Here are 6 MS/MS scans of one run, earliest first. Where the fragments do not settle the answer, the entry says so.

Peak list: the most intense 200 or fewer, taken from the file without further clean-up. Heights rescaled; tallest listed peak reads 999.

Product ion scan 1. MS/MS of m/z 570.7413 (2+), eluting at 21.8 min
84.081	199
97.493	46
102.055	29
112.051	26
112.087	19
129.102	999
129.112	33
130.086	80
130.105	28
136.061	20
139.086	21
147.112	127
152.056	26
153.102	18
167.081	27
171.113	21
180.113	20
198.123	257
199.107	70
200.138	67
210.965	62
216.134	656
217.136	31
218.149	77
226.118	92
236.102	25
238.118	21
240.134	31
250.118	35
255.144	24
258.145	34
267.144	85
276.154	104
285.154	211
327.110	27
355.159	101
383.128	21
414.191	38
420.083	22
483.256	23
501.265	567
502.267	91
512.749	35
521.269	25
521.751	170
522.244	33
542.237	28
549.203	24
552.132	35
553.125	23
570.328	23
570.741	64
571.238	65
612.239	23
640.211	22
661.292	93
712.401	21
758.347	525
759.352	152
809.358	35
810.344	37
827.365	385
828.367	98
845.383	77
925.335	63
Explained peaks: 129.102 -> y(1)-H2O; 216.134 -> b(2); 501.265 -> y(4); 758.347 -> y(6); 827.365 -> y(7)-H3PO4; 198.123 -> b(2)-H2O; 285.154 -> b(3)-H3PO4; 84.081 -> imm K-NH3; 521.751 -> precursor-H3PO4(2+); 759.352 -> y(6) M+1; 147.112 -> y(1); 276.154 -> y(2); 355.159 -> int(PQE); 828.367 -> y(7)-H3PO4 M+1; 661.292 -> y(5); 226.118 -> int(PQ); 502.267 -> y(4) M+1; 130.086 -> y(1)-NH3; 199.107 -> b(2)-NH3; 571.238 -> precursor(2+) M+1; 570.741 -> precursor(2+); 925.335 -> y(7); 414.191 -> y(7)-H3PO4(2+); 258.145 -> y(2)-H2O; 217.136 -> b(2) M+1; 102.055 -> imm E; 130.105 -> y(1)-H2O M+1; 542.237 -> b(5)-H3PO4; 483.256 -> y(4)-H2O; 612.239 -> int(PC[Carbamidomethyl]PQE); 640.211 -> b(5); 383.128 -> b(3)
Peptide: SKS[Phospho]PC[Carbamidomethyl]PQEK (prob. 0.99)
Share of listed intensity explained: 83%
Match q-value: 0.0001
Precursor neutral mass: 1139.468 Da
Stretches of unproven order: S1-K2, P6-Q7

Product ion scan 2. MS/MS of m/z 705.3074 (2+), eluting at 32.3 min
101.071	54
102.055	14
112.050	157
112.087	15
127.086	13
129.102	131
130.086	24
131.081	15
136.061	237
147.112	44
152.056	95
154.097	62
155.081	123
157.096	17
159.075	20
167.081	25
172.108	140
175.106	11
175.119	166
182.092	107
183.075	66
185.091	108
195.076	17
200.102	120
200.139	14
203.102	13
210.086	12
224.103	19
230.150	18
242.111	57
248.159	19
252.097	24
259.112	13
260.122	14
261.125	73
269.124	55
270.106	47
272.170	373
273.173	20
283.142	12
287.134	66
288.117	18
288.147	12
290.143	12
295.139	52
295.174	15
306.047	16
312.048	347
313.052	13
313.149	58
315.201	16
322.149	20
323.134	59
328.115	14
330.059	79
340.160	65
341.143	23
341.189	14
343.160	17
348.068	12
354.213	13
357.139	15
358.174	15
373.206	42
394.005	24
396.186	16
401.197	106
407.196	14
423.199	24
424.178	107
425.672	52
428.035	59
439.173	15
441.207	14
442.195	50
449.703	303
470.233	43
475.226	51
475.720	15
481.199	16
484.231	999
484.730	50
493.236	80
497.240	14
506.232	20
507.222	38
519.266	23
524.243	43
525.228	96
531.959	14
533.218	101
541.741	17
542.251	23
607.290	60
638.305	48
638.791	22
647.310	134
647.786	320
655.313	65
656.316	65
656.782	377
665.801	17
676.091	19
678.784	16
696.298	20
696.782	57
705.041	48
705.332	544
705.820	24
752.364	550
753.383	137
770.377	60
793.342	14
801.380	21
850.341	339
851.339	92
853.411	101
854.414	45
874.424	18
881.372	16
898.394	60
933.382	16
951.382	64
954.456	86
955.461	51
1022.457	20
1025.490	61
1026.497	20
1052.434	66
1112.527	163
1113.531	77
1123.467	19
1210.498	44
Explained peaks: 752.364 -> y(7)-H3PO4; 272.170 -> y(2); 850.341 -> y(7); 175.119 -> y(1); 1112.527 -> y(11)-H3PO4; 172.108 -> a(2); 200.102 -> b(2); 182.092 -> b(2)-H2O; 853.411 -> y(8)-H3PO4; 851.339 -> y(7) M+1; 954.456 -> y(9)-H3PO4; 1113.531 -> y(11)-H3PO4 M+1; 287.134 -> b(3); 1052.434 -> y(9); 183.075 -> b(2)-NH3; 340.160 -> b(4)-H2O; 656.316 -> precursor-H3PO4(2+); 655.313 -> y(6)-H3PO4; 951.382 -> y(8); 1025.490 -> y(10)-H3PO4; 696.782 -> precursor-NH3(2+); 242.111 -> int(SAT-H2O); 269.124 -> b(3)-H2O; 101.071 -> a(1); 425.672 -> y(7)(2+); 955.461 -> y(9)-H3PO4 M+1; 442.195 -> b(5)-NH3; 270.106 -> b(3)-NH3; 854.414 -> y(8)-H3PO4 M+1; 1210.498 -> y(11); 470.233 -> y(4)-H3PO4; 542.251 -> b(6)-H2O; 341.143 -> b(4)-NH3; 696.298 -> precursor-H2O(2+); 1026.497 -> y(10)-H3PO4 M+1; 273.173 -> y(2) M+1; 1123.467 -> y(10); 933.382 -> y(8)-H2O; 112.087 -> imm R-NH3; 439.173 -> y(3); 358.174 -> b(4); 441.207 -> b(5)-H2O; 341.189 -> y(3)-H3PO4; 260.122 -> int(SAT); 102.055 -> imm E
Peptide: QASATTPGQES[Phospho]PR (prob. 0.99)
Share of listed intensity explained: 36%
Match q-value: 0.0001
Precursor neutral mass: 1408.600 Da
Stretches of unproven order: Q1-A2, P7-E10

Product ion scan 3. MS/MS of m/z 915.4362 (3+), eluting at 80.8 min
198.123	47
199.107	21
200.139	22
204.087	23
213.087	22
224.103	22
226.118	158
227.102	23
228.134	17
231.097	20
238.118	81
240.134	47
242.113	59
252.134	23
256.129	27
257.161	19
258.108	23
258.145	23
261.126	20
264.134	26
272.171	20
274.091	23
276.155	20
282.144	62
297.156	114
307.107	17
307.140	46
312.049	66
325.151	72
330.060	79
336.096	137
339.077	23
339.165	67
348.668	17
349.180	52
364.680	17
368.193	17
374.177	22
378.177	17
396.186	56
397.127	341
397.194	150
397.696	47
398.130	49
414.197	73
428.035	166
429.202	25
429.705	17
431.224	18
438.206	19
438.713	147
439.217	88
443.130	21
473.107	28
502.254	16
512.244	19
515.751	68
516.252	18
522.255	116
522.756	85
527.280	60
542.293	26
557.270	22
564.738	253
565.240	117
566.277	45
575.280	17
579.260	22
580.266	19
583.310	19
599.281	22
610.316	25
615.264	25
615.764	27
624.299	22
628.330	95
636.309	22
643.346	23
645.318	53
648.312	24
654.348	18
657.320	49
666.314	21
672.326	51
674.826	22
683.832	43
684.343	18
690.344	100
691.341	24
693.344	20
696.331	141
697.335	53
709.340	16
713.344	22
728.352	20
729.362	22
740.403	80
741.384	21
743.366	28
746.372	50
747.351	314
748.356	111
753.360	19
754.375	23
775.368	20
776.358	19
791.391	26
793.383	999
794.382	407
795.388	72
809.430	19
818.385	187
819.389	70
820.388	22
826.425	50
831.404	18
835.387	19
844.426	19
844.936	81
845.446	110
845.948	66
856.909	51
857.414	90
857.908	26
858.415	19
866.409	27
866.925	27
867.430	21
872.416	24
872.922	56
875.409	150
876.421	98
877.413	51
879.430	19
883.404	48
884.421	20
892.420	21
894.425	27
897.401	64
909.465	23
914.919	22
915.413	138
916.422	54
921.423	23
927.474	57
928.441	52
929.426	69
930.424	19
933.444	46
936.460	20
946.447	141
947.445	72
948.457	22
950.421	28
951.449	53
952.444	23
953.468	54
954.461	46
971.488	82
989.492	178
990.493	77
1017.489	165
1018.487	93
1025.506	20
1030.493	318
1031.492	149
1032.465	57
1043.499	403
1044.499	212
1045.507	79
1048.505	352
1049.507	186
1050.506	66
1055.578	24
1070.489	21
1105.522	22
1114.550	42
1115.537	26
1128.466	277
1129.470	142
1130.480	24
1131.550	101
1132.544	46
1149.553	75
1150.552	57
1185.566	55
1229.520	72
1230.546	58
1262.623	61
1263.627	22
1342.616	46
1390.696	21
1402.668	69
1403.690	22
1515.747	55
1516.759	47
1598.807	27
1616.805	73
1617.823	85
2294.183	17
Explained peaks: 793.383 -> y(7); 794.382 -> y(7) M+1; 1030.493 -> y(10)-H3PO4; 1128.466 -> y(10); 564.738 -> y(10)(2+); 989.492 -> b(11); 397.194 -> y(7)(2+); 1031.492 -> y(10)-H3PO4 M+1; 438.713 -> y(8)-H3PO4(2+); 1129.470 -> y(10) M+1; 696.331 -> y(6); 336.096 -> int(PGT[Phospho]); 565.240 -> y(10)(2+) M+1; 1131.550 -> y(11)-H3PO4; 690.344 -> b(8); 439.217 -> y(8)-H3PO4(2+) M+1; 971.488 -> b(11)-H2O; 238.118 -> int(TPG-H2O); 990.493 -> b(11) M+1; 1149.553 -> b(25)-H3PO4(2+); 414.197 -> int(PGSTA); 1616.805 -> b(18); 1229.520 -> y(11); 795.388 -> y(7) M+2; 1402.668 -> b(16); 515.751 -> y(10)-H3PO4(2+); 282.144 -> int(PPS); 527.280 -> int(PGSTAI); 242.113 -> int(PGS); 927.474 -> b(21)-H3PO4(2+); 1515.747 -> b(17); 697.335 -> y(6) M+1; 349.180 -> y(3); 672.326 -> b(8)-H2O; 657.320 -> b(15)-H2O(2+); 1516.759 -> b(17) M+1; 240.134 -> b(3)-NH3; 397.696 -> y(7)(2+) M+1; 933.444 -> y(9)-H3PO4; 1132.544 -> y(11)-H3PO4 M+1; 1342.616 -> y(12); 566.277 -> y(11)-H3PO4(2+); 615.764 -> y(11)(2+) M+1; 256.129 -> int(TPG); 1598.807 -> b(18)-H2O; 264.134 -> int(PPS-H2O); 615.264 -> y(11)(2+); 691.341 -> b(8) M+1; 1130.480 -> y(10) M+2; 599.281 -> y(5); 224.103 -> int(PGS-H2O); 666.314 -> b(15)(2+); 775.368 -> y(7)-H2O; 512.244 -> y(4); 776.358 -> y(7)-NH3; 257.161 -> b(3); 516.252 -> y(10)-H3PO4(2+) M+1; 348.668 -> y(6)(2+); 502.254 -> b(6)
Peptide: AGKSGTSTPTTPGSTAITPGT[Phospho]PPSYSSR (prob. 0.85)
Share of listed intensity explained: 42%
Precursor neutral mass: 2743.287 Da
Stretches of unproven order: A1-K3, S4-T6, S7-T8, P9-T11, P12-T15, P19-T21, S26-R28

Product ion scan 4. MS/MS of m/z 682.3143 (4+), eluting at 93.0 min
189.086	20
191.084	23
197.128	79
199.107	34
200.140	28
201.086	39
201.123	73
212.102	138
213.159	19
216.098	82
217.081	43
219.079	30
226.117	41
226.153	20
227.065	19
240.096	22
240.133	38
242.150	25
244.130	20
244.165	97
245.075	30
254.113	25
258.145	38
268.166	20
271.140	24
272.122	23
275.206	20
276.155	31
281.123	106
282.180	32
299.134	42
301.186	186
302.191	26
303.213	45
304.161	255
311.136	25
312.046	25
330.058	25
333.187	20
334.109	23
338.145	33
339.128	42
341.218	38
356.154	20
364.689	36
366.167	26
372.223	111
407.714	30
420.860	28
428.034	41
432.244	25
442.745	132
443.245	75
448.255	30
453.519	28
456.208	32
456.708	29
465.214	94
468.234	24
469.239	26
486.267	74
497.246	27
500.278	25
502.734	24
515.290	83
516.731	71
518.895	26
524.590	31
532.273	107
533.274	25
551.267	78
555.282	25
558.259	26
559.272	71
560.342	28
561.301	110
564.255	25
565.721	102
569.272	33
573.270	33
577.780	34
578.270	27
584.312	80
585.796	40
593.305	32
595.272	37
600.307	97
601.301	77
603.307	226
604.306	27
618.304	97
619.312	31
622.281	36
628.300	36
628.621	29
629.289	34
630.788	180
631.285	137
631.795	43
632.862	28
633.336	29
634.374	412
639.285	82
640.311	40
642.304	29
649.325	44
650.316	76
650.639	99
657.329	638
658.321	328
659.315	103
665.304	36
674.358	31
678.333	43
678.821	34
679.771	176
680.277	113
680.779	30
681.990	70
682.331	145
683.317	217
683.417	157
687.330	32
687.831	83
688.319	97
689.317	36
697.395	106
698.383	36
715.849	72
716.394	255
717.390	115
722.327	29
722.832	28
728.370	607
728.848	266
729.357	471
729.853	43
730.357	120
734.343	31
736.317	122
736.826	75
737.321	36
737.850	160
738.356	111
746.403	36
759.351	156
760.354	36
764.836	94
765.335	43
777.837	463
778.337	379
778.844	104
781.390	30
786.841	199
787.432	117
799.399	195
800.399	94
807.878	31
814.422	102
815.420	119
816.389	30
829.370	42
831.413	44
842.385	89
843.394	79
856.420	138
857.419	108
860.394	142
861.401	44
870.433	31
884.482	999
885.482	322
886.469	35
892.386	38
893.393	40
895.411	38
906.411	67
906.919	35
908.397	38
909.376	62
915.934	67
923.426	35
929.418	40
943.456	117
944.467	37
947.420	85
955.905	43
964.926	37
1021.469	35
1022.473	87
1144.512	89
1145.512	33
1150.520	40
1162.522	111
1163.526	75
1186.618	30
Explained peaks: 657.329 -> y(7); 728.370 -> y(8); 777.837 -> b(14)-H2O(2+); 778.337 -> b(14)-H2O(2+) M+1; 786.841 -> b(14)(2+); 799.399 -> y(9); 301.186 -> y(3); 630.788 -> b(12)-H3PO4(2+); 679.771 -> b(12)(2+); 737.850 -> b(14)-H3PO4(2+); 856.420 -> y(10); 631.285 -> b(12)-H3PO4(2+) M+1; 736.317 -> b(13)(2+); 943.456 -> y(11); 680.277 -> b(12)(2+) M+1; 738.356 -> b(14)-H3PO4(2+) M+1; 372.223 -> y(4); 857.419 -> y(10) M+1; 281.123 -> int(PNS-H2O); 778.844 -> b(14)-H2O(2+) M+2; 565.721 -> b(10)(2+); 244.165 -> y(2); 600.307 -> y(6); 800.399 -> y(9) M+1; 216.098 -> int(SGA); 551.267 -> b(5)-H3PO4; 736.826 -> b(13)(2+) M+1; 486.267 -> y(5); 516.731 -> b(10)-H3PO4(2+); 955.905 -> b(18)-NH3(2+); 299.134 -> int(PNS); 226.117 -> int(AGP); 640.311 -> y(7)-NH3; 895.411 -> b(9)-H3PO4; 892.386 -> b(16)(2+); 595.272 -> b(16)(3+); 944.467 -> y(11) M+1; 628.300 -> y(14)(2+); 737.321 -> b(13)(2+) M+2; 364.689 -> y(8)(2+); 577.780 -> y(13)(2+); 569.272 -> y(13)-NH3(2+); 573.270 -> b(11)-H3PO4(2+); 687.330 -> b(13)-H3PO4(2+); 680.779 -> b(12)(2+) M+2; 453.519 -> b(12)(3+); 469.239 -> y(5)-NH3; 302.191 -> y(3) M+1; 226.153 -> y(2)-H2O; 356.154 -> int(PNSG)
Peptide: S[Phospho]RSHTSEGAHLDITPNSGAAGNNAGPK (prob. 0.45) or SRS[Phospho]HTSEGAHLDITPNSGAAGNNAGPK (prob. 0.25) or SRSHTS[Phospho]EGAHLDITPNSGAAGNNAGPK (prob. 0.15) or SRSHT[Phospho]SEGAHLDITPNSGAAGNNAGPK (prob. 0.10)
Positional isomers that this scan does not fully resolve.
Precursor neutral mass: 2725.228 Da
Likely interfering peptide: KTDDVEATSSQPALALDER/3 at m/z 682.67, with 304.161 -> y(2); 532.273 -> y(4); 559.272 -> b(5); 603.307 -> y(5); 716.394 -> y(6); 759.351 -> b(7); 787.432 -> y(7); 860.394 -> b(8); 884.482 -> y(8); 1162.522 -> b(11)

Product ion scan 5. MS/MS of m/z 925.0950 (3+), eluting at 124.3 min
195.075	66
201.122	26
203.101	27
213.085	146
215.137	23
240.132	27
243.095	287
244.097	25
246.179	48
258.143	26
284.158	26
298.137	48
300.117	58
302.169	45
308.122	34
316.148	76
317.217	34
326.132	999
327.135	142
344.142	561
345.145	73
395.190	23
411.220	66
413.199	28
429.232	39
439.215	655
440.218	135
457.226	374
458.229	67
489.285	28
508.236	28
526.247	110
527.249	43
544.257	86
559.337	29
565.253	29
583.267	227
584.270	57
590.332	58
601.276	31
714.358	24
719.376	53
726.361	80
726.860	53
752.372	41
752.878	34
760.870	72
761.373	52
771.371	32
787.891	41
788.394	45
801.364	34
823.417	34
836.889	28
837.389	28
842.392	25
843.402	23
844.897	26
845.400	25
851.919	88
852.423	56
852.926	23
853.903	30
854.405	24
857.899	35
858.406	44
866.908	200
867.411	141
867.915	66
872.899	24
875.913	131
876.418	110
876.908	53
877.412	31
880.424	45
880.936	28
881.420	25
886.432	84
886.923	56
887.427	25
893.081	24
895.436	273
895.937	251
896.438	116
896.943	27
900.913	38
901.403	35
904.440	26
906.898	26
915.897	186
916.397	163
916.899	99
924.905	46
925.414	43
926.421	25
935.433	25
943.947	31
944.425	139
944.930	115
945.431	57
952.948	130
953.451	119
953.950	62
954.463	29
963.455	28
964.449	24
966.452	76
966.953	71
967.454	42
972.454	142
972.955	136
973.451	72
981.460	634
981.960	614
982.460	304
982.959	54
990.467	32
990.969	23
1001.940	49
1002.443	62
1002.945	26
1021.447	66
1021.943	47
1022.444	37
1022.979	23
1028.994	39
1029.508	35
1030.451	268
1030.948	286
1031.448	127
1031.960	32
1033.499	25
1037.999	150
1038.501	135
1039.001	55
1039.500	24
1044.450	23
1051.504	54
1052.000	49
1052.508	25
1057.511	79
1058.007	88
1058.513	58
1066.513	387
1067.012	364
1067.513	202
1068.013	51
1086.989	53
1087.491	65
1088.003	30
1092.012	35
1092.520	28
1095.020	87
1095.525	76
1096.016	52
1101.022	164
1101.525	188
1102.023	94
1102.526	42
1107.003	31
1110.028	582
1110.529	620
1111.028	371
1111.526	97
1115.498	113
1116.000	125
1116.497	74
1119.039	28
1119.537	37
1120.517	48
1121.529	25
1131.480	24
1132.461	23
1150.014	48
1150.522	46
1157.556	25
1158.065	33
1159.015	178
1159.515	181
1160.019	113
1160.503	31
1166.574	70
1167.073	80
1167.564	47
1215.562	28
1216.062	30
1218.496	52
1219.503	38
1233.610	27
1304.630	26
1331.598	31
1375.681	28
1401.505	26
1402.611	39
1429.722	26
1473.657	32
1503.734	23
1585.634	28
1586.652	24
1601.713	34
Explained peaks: 326.132 -> b(3)-H2O; 439.215 -> b(4)-H2O; 981.460 -> y(22)-H3PO4(2+); 1110.529 -> y(25)-H3PO4(2+) M+1; 981.960 -> y(22)-H3PO4(2+) M+1; 1110.028 -> y(25)-H3PO4(2+); 344.142 -> b(3); 1066.513 -> y(24)-H3PO4(2+); 457.226 -> b(4); 1111.028 -> y(25)-H3PO4(2+) M+2; 1067.012 -> y(24)-H3PO4(2+) M+1; 982.460 -> y(22)-H3PO4(2+) M+2; 243.095 -> b(2); 895.436 -> y(20)-H3PO4(2+); 1030.451 -> b(11); 895.937 -> y(20)-H3PO4(2+) M+1; 583.267 -> b(6)-H2O; 1067.513 -> y(24)-H3PO4(2+) M+2; 1159.515 -> y(25)(2+) M+1; 1159.015 -> y(25)(2+); 1037.999 -> y(23)-H3PO4(2+); 327.135 -> b(3)-H2O M+1; 944.425 -> y(20)(2+); 1038.501 -> y(23)-H3PO4(2+) M+1; 440.218 -> b(4)-H2O M+1; 952.948 -> y(21)-H3PO4(2+); 1031.448 -> b(11) M+1; 1116.000 -> y(24)(2+) M+1; 953.451 -> y(21)-H3PO4(2+) M+1; 896.438 -> y(20)-H3PO4(2+) M+2; 944.930 -> y(20)(2+) M+1; 1160.019 -> y(25)(2+) M+2; 1115.498 -> y(24)(2+); 526.247 -> b(5)-H2O; 1111.526 -> y(25)-H3PO4(2+) M+3; 851.919 -> y(19)-H3PO4(2+); 544.257 -> b(5); 1167.073 -> y(26)-H3PO4(2+) M+1; 316.148 -> a(3); 1116.497 -> y(24)(2+) M+2; 345.145 -> b(3) M+1; 1166.574 -> y(26)-H3PO4(2+); 458.229 -> b(4) M+1; 1021.447 -> y(22)-H2O(2+); 1087.491 -> y(23)(2+) M+1; 953.950 -> y(21)-H3PO4(2+) M+2; 1002.443 -> y(21)(2+) M+1; 590.332 -> y(5); 584.270 -> b(6)-H2O M+1; 945.431 -> y(20)(2+) M+2; 852.423 -> y(19)-H3PO4(2+) M+1; 1039.001 -> y(23)-H3PO4(2+) M+2; 982.959 -> y(22)-H3PO4(2+) M+3; 719.376 -> y(6); 1086.989 -> y(23)(2+); 1218.496 -> y(11); 1068.013 -> y(24)-H3PO4(2+) M+3; 1001.940 -> y(21)(2+); 1120.517 -> y(11)-H3PO4; 1150.014 -> y(25)-H2O(2+); 1021.943 -> y(22)-H2O(2+) M+1; 1150.522 -> y(25)-H2O(2+) M+1; 302.169 -> int(TLS); 788.394 -> y(7)-H3PO4; 527.249 -> b(5)-H2O M+1; 752.372 -> y(16)-H3PO4(2+); 787.891 -> y(17)-H3PO4(2+); 429.232 -> a(4); 1402.611 -> y(13); 1219.503 -> y(11) M+1; 900.913 -> y(19)(2+); 1022.444 -> y(22)-H2O(2+) M+2; 1601.713 -> y(16); 801.364 -> y(16)(2+); 823.417 -> y(18)-H3PO4(2+); 752.878 -> y(16)-H3PO4(2+) M+1; 1473.657 -> y(14); 771.371 -> b(8); 601.276 -> b(6); 1331.598 -> y(12); 1216.062 -> y(26)(2+) M+1; 836.889 -> y(17)(2+); 837.389 -> y(17)(2+) M+1; 1215.562 -> y(26)(2+); 1375.681 -> y(14)-H3PO4; 489.285 -> y(4); 1233.610 -> y(12)-H3PO4; 896.943 -> y(20)-H3PO4(2+) M+3; 240.132 -> int(LSG-H2O); 258.143 -> int(LSG); 1304.630 -> y(13)-H3PO4; 1002.945 -> y(21)(2+) M+2; 284.158 -> int(TLS-H2O); 201.122 -> int(LS); 244.097 -> b(2) M+1; 1121.529 -> y(11)-H3PO4 M+1; 1033.499 -> y(10)-H3PO4; 714.358 -> b(7); 1131.480 -> y(10); 1039.500 -> y(23)-H3PO4(2+) M+3; 852.926 -> y(19)-H3PO4(2+) M+2; 215.137 -> int(TL); 1044.450 -> y(9); 1503.734 -> y(16)-H3PO4
Peptide: [Acetyl]-AETLSGLGDSGAAGAAALSSASS[Phospho]ETGTRR (prob. 0.70) or [Acetyl]-AETLSGLGDSGAAGAAALSSAS[Phospho]SETGTRR (prob. 0.10) or [Acetyl]-AETLSGLGDSGAAGAAALS[Phospho]SASSETGTRR (prob. 0.10) or [Acetyl]-AETLSGLGDSGAAGAAALSS[Phospho]ASSETGTRR (prob. 0.10)
Positional isomers that this scan does not fully resolve.
Precursor neutral mass: 2772.263 Da

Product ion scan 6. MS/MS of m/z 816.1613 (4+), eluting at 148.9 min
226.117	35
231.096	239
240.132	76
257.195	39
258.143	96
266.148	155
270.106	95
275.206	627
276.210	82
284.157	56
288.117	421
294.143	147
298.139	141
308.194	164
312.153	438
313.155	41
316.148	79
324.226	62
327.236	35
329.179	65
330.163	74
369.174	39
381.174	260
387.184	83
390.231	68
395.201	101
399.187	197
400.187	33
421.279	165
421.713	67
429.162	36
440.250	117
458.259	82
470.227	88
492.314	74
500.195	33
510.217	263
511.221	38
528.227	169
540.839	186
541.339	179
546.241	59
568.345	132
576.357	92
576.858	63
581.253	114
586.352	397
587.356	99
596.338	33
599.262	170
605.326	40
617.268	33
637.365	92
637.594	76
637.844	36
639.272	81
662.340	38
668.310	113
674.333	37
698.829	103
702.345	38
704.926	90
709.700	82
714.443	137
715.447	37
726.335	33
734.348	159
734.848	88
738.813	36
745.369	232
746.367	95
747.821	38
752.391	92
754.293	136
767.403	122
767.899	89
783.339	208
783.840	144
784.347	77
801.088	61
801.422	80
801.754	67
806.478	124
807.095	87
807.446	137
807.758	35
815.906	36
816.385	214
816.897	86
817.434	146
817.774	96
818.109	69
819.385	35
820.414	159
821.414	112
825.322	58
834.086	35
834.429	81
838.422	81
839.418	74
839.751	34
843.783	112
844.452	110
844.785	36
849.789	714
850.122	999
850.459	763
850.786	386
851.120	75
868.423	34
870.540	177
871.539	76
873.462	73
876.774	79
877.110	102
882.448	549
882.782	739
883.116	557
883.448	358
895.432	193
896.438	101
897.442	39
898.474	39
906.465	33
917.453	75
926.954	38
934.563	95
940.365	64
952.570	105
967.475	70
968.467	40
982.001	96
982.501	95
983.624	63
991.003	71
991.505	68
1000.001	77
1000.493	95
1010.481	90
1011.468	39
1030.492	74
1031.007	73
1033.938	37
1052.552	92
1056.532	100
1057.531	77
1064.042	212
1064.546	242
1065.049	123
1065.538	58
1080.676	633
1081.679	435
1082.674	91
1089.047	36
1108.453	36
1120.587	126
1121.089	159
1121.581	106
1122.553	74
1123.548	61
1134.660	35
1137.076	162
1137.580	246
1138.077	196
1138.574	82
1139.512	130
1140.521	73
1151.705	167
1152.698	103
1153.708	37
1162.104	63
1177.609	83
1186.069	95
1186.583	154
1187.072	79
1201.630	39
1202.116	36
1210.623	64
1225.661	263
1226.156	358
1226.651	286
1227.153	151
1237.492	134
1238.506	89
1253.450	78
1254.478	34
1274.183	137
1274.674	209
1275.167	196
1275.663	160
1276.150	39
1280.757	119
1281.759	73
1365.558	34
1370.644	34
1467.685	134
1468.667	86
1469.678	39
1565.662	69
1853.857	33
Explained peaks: 882.782 -> y(23)(3+) M+1; 1080.676 -> y(10); 275.206 -> y(2); 883.116 -> y(23)(3+) M+2; 882.448 -> y(23)(3+); 312.153 -> b(3)-H2O; 1081.679 -> y(10) M+1; 288.117 -> int(SEA); 586.352 -> y(5); 1226.156 -> y(22)-H3PO4(2+) M+1; 883.448 -> y(23)(3+) M+3; 1226.651 -> y(22)-H3PO4(2+) M+2; 1225.661 -> y(22)-H3PO4(2+); 1064.546 -> y(19)-H3PO4(2+) M+1; 231.096 -> b(2); 1064.042 -> y(19)-H3PO4(2+); 399.187 -> b(4)-H2O; 540.839 -> y(10)(2+); 541.339 -> y(10)(2+) M+1; 870.540 -> y(8); 599.262 -> b(6)-H2O; 528.227 -> b(5)-H2O; 1151.705 -> y(11); 421.279 -> int(PPLL); 308.194 -> int(PPL); 1121.089 -> y(20)-H3PO4(2+) M+1; 266.148 -> int(APP); 1227.153 -> y(22)-H3PO4(2+) M+3; 298.139 -> int(EAP); 1274.183 -> y(23)-H3PO4(2+); 714.443 -> y(6); 568.345 -> y(5)-H2O; 1120.587 -> y(20)-H3PO4(2+); 1065.049 -> y(19)-H3PO4(2+) M+2; 1280.757 -> y(12); 440.250 -> int(KPVD); 1121.581 -> y(20)-H3PO4(2+) M+2; 1152.698 -> y(11) M+1; 587.356 -> y(5) M+1; 270.106 -> int(SEA-H2O); 576.357 -> y(11)(2+); 1082.674 -> y(10) M+2; 704.926 -> y(13)(2+); 387.184 -> int(EEK); 276.210 -> y(2) M+1; 316.148 -> int(VSE); 871.539 -> y(8) M+1; 492.314 -> y(9)(2+); 330.163 -> b(3); 1030.492 -> y(18)-H2O(2+); 1281.759 -> y(12) M+1; 390.231 -> y(3); 329.179 -> int(KEA); 576.858 -> y(11)(2+) M+1; 983.624 -> y(9); 324.226 -> int(PLL); 546.241 -> b(5); 313.155 -> b(3)-H2O M+1; 369.174 -> int(EEK-H2O); 257.195 -> y(2)-H2O; 715.447 -> y(6) M+1; 1153.708 -> y(11) M+2; 617.268 -> b(6); 400.187 -> b(4)-H2O M+1
Peptide: ETVSEAPPLLFS[Phospho]DEEEKEAPLGVKPVDKK (prob. 0.99)
Share of listed intensity explained: 45%
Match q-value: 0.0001
Precursor neutral mass: 3260.616 Da
Stretches of unproven order: E1-T2, S4-E5, P7-E16, G22-V23, P25-V26

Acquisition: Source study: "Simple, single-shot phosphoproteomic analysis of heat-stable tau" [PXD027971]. The study's record names Macaca mulatta and Rattus norvegicus. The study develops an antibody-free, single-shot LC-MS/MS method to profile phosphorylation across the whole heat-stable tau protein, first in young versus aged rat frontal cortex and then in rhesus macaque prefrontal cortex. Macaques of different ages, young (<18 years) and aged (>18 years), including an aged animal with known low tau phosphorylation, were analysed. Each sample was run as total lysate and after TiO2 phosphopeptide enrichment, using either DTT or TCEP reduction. The sample: material: dorsolateral prefrontal cortex; time: 28.6 years of age; age group: aged; extract: heat-stable fraction, TiO2 phosphopeptide enrichment. The sample was digested using trypsin. MS instrument: Q Exactive.